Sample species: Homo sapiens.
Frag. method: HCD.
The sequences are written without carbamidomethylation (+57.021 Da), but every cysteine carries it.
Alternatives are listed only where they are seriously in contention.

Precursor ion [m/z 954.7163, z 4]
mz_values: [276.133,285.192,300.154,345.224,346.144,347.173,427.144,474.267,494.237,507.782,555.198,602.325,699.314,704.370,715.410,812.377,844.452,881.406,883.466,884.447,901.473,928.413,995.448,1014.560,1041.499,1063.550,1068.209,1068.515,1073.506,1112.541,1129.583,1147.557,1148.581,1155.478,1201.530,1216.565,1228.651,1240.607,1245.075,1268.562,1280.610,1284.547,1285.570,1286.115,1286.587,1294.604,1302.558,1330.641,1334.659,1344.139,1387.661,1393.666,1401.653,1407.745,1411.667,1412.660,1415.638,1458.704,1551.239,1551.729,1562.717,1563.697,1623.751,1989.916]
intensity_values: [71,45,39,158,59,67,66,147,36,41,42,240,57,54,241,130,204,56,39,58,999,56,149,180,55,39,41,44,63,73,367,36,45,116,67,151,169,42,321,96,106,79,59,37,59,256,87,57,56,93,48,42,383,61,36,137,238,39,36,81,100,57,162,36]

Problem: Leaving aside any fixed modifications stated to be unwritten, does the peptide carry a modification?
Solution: Yes, the following: cyclisation to pyroglutamate on the N-terminus.

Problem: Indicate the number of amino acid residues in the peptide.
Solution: 34 amino acid residues.

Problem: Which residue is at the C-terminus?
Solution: Arginine, written R.

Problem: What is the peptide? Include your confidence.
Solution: (-17.03)-QDAEQPTRYETLFQALDRNGDGVVDIGELQEGLR
P(correct): 99%

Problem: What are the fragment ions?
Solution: internal-FQ at 276.133, internal-ALD at 300.154, y3 at 345.224, internal-FQA at 347.173, b4 at 427.144, y4 at 474.267, y9 2+ at 507.782, b5 at 555.198, y5 at 602.325, b12-H2O 2+ at 699.314, y6 at 715.410, y7 at 844.452, b15 2+ at 881.406, y8-H2O at 883.466, y8-NH3 at 884.447, y8 at 901.473, y9 at 1014.560, y20 2+ at 1063.550, b18 2+ at 1073.506, y10 at 1129.583, b21 2+ at 1216.565, y11 at 1228.651, b22 2+ at 1245.075, b11-H2O at 1284.547, b23 2+ at 1294.604, b11 at 1302.558, b24 2+ at 1344.139, b25 2+ at 1401.653, b12 at 1415.638, b28 2+ at 1551.239, b28 2+ M+1 at 1551.729, b13 at 1562.717, b17 at 1989.916

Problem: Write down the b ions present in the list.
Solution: b4, b5, b11, b12, b13, b15, b17, b18, b21, b22, b23, b24, b25 and b28.

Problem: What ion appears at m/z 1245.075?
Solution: m/z 1245.075 is assigned as b22 2+, that is, the first 22 residues (QDAEQPTRYETLFQALDRNGDG), charge 2+.

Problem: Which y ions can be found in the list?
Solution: y3, y4, y5, y6, y7, y8, y9, y10, y11 and y20.

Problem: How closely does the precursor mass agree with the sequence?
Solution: Error -1.0 ppm vs. calculated m/z 954.7172.